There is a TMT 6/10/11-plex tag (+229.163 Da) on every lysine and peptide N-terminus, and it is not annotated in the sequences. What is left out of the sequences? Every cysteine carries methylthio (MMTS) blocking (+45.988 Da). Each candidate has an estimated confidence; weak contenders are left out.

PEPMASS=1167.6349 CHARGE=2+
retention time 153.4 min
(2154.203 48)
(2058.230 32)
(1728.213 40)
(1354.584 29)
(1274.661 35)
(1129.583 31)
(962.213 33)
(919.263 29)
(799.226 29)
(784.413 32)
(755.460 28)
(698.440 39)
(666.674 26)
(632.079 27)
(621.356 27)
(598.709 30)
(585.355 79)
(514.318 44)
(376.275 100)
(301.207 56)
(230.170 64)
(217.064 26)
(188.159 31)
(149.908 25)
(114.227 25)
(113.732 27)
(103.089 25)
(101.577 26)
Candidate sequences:
- AVNALGTSENSQESEVIK [0.90]
Molecular formula: C93[13C]8H170N24[15N]2O36; Monoisotopic mass: 2333.2480 Da; Explained intensity: 39%; Observed mass: 2333.255 Da; Residues the ladder does not order: V2-N3, T7-I17
Annotated peaks:
(2154.203 48) unknown
(2058.230 32) unknown
(1728.213 40) unknown
(1354.584 29) unknown
(1274.661 35) unknown
(1129.583 31) unknown
(962.213 33) unknown
(919.263 29) unknown
(799.226 29) unknown
(784.413 32) unknown
(755.460 28) b6
(698.440 39) b5
(666.674 26) unknown
(632.079 27) unknown
(621.356 27) unknown
(598.709 30) unknown
(585.355 79) b4
(514.318 44) b3
(376.275 100) y1
(301.207 56) b1
(230.170 64) whole tag
(217.064 26) unknown
(188.159 31) unknown
(149.908 25) unknown
(114.227 25) unknown
(113.732 27) unknown
(103.089 25) unknown
(101.577 26) unknown

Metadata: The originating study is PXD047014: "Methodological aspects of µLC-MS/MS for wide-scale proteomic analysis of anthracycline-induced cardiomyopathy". The sample is from Oryctolagus cuniculus. Conditions of this sample: strain: New Zealand White; material: left ventricular myocardium; tmt channels: daunorubicin-treated and saline control, 3 animals each. Digestion protease: trypsin. MS instrument: Q Exactive | fragmentation: HCD.